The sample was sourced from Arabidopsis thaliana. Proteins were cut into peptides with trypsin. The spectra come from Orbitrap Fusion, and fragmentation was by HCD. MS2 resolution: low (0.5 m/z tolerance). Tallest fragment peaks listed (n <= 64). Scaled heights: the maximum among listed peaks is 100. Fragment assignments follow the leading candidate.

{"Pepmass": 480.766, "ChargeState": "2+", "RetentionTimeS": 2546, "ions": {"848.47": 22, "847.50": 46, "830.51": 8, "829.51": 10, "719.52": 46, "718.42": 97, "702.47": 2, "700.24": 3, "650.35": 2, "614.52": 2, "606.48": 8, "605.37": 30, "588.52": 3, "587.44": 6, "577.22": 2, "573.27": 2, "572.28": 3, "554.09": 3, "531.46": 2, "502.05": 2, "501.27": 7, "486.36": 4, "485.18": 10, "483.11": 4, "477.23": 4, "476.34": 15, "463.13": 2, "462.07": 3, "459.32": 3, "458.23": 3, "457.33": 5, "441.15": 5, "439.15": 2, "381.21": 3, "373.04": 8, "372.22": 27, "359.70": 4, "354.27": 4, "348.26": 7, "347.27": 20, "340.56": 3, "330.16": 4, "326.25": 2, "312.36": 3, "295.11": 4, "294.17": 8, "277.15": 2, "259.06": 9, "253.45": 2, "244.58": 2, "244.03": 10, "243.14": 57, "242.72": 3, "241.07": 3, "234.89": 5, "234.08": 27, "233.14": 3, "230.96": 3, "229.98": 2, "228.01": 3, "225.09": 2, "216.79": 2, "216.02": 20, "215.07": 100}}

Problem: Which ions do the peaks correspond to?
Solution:
mz,ion
215.07,a2
225.09,b2-H2O
234.08,y2
243.14,b2
294.17,y5-H2O^2
347.27,y3
359.70,y6^2
457.33,a4
459.32,y4-NH3
476.34,y4
477.23,y4 13C
485.18,b4
486.36,b4 13C
605.37,y5
606.48,y5 13C
718.42,y6
719.52,y6 13C
829.51,y7-H2O
847.50,y7
848.47,y7 13C

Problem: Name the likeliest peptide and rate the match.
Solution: LEIEELSK
Posterior probability: 0.85
Other possibilities: LELEESLK (confidence 0.05)